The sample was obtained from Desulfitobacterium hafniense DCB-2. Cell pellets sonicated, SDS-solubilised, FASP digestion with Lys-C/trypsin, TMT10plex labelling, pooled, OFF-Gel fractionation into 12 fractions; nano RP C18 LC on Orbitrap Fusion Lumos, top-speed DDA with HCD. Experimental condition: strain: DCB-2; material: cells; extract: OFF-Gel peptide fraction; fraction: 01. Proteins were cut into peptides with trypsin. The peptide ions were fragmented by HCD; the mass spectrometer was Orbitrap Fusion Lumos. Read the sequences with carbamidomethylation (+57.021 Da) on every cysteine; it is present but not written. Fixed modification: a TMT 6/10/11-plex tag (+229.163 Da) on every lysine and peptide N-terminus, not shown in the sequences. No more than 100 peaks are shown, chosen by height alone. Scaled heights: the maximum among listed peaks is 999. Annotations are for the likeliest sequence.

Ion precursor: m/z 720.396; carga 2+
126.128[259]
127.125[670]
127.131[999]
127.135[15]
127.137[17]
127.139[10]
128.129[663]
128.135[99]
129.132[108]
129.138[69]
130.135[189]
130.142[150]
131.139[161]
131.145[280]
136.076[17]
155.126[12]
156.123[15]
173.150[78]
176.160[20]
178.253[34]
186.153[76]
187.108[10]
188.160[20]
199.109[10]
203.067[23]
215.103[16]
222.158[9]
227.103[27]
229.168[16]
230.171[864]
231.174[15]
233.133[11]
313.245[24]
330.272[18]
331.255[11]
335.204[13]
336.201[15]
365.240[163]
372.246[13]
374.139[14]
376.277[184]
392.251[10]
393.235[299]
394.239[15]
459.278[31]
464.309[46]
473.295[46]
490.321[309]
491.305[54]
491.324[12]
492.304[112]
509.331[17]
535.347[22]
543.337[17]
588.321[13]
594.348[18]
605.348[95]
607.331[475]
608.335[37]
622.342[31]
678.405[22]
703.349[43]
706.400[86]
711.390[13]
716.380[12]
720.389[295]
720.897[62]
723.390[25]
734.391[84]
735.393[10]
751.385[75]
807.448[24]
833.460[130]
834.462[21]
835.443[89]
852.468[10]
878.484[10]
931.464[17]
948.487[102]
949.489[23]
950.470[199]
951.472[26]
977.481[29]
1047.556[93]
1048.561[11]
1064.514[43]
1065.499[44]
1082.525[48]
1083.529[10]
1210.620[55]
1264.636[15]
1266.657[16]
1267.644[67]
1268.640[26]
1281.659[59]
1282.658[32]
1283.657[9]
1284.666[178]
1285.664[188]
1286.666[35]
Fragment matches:
y(1)	376.277
y(2)	490.321
y(3)	605.348
y(4)	734.391
y(5)	833.460
y(6)	948.487
y(7)	1047.556
b(1)	393.235
b(2)	492.304
b(3)	607.331
b(4)	706.400
b(5)	835.443
b(6)	950.470
b(7)	1064.514
y(2)-NH3	473.295
y(3)-NH3	588.321
y(4)-H2O	716.380
y(6)-NH3	931.464
a(1)	365.240
a(2)	464.309
a(4)	678.405
a(5)	807.448
prec-H2O++	711.390
internal-VD-CO	187.108
internal-VD	215.103
imm. Y	136.076
cleaved tag	230.171
reporter ion	126.128
reporter ion	127.125
reporter ion	127.131
reporter ion	127.135
reporter ion	127.137
reporter ion	127.139
reporter ion	128.129
reporter ion	128.135
reporter ion	129.132
reporter ion	129.138
reporter ion	130.135
reporter ion	130.142
reporter ion	131.139
reporter ion	131.145
cleaved tag iso1	231.174
b(1) iso1	394.239
y(2) iso1	491.324
b(3) iso1	608.335
y(4) iso1	735.393
y(5) iso1	834.462
y(6) iso1	949.489
b(6) iso1	951.472
y(7) iso1	1048.561
ID: YVDVEDNK (very high, 99%)
Modified residues: only the fixed ones | Theoretical neutral mass: 1438.7710 Da | Intensity explained: 79% | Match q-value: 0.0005 | Protein: Thioredoxin domain protein (Dhaf_0859, B8FX36) | Location: 56-63 | Taxon: Desulfitobacterium hafniense | Peptide ends: one end was not made by the enzyme